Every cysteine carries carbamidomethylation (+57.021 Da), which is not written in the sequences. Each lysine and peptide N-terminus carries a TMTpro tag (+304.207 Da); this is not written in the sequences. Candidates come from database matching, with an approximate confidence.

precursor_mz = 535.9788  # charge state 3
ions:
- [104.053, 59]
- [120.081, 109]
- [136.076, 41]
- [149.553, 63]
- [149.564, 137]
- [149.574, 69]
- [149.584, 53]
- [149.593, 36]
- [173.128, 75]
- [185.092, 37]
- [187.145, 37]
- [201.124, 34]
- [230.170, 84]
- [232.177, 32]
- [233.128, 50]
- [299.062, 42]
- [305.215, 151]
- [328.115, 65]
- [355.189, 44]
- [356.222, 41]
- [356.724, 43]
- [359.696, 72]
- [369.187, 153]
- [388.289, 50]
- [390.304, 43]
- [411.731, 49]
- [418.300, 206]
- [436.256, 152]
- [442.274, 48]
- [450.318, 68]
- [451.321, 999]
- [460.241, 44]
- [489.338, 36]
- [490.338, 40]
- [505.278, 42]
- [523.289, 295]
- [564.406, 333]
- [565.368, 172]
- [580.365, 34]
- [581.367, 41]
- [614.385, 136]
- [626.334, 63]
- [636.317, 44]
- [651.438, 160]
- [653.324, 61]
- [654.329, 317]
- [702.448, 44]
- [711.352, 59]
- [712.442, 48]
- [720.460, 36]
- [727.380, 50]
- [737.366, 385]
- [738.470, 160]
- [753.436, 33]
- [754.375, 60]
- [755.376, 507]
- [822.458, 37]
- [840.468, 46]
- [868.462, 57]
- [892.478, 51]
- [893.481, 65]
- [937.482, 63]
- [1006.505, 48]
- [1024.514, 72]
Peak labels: [(104.053, "immonium M"), (173.128, "int LS-CO"), (201.124, "int LS"), (305.215, "cleaved tag"), (436.256, "b1"), (451.321, "y1"), (505.278, "b2-H2O"), (523.289, "b2"), (564.406, "y2"), (626.334, "a3"), (636.317, "b3-H2O"), (651.438, "y3"), (654.329, "b3"), (720.460, "y4-H2O"), (727.380, "a4"), (737.366, "b4-H2O"), (738.470, "y4"), (755.376, "b4"), (840.468, "a5"), (868.462, "b5"), (937.482, "b6-H2O"), (1024.514, "b7-H2O")]
Suggested sequence: MSMTLSSLK (99%)
PTMs: only the fixed ones
Chemical formula: C57[13C]14H126N12[15N]4O20S2
Calculated mass: 1604.9127 Da
Mass error: +1.2 ppm
Intensity explained: 60%
Backbone bonds with an ion: 8 of 8
Protein: Cytosolic phospholipase A2 (Pla2g4a, P47713)
Observed mass: 1604.915 Da

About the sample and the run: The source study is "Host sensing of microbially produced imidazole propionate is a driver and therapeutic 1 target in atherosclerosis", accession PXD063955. Sample from Mus musculus. The protein sample was treated with trypsin for digestion. Setup: Orbitrap Fusion, HCD.